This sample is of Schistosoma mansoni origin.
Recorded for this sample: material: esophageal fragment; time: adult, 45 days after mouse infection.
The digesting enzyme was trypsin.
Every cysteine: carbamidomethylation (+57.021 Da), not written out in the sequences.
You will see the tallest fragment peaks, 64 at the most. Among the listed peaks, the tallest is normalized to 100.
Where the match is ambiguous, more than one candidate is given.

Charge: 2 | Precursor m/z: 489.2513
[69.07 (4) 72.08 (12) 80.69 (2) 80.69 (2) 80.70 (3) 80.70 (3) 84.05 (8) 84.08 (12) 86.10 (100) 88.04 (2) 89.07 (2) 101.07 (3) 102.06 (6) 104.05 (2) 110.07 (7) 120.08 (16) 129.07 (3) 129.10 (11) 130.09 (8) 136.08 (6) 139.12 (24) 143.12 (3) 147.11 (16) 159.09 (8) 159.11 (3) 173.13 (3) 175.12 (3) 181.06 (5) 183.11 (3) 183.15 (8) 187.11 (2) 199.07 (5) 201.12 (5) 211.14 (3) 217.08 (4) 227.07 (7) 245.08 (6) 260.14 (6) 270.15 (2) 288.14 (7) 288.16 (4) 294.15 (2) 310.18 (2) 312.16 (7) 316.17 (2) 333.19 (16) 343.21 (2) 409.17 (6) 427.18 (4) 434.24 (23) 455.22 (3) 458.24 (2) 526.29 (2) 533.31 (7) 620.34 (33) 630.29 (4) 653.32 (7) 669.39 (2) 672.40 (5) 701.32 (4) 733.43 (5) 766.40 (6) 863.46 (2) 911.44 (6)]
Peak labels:
- y1 +K, 147.11
- y2 +W, 333.19
- y3 +T, 434.24
- y4 +V, 533.31
- y5 +S, 620.34
- y6 +I, 733.43
- b2 +ED, 245.08
- y1-H2O, 129.10
- y1-NH3, 130.09
- y2-NH3, 316.17
- b2-H2O, 227.07
- b4-H2O, 427.18
- a1, 102.06
- a2, 217.08
- internal SV-CO, 159.11
- internal IS-CO, 173.13
- internal IS-H2O, 183.11
- internal SV, 187.11
- internal IS, 201.12
- internal TW-CO, 260.14
- internal SVT-H2O, 270.15
- internal TW, 288.14
- internal SVT, 288.16
- immonium V, 72.08
- immonium E-H2O, 84.05
- immonium K-NH3, 84.08
- immonium L/I, 86.10
- immonium D, 88.04
- immonium W, 159.09
Peptide: EDISVTWK
Confidence: very strong
Molecular formula: C44H68N10O15
Intensity explained: 66%
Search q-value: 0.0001
Measured neutral mass: 976.488 Da
Order not fixed by the main ion series: E1-D2